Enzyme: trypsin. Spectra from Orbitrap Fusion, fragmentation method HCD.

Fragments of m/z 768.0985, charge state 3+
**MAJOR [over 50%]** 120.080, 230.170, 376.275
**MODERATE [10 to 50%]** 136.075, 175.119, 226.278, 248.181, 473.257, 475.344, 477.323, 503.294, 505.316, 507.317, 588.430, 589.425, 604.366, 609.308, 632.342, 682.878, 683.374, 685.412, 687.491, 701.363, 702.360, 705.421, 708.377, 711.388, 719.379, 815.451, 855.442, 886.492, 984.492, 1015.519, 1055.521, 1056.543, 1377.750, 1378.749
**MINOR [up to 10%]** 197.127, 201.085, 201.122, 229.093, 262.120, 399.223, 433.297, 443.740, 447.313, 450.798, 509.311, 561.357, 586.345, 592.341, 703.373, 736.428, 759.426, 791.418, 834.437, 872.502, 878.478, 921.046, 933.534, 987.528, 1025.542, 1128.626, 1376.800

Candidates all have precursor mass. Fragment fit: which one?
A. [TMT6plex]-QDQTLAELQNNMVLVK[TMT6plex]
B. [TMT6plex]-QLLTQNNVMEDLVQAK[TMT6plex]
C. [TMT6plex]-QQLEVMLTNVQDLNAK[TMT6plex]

A, which is [TMT6plex]-QDQTLAELQNNMVLVK[TMT6plex]. How many b and y ions match? 10 for A, 2 for B and 3 for C.

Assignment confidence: 99%
Peaks accounted for:
y1	376.275
y2	475.344
y3	588.430
y4	687.491
b2	473.257
b4	702.360
b5	815.451
b6	886.492
b7	1015.519
b8	1128.626
a7	987.528
whole tag	230.170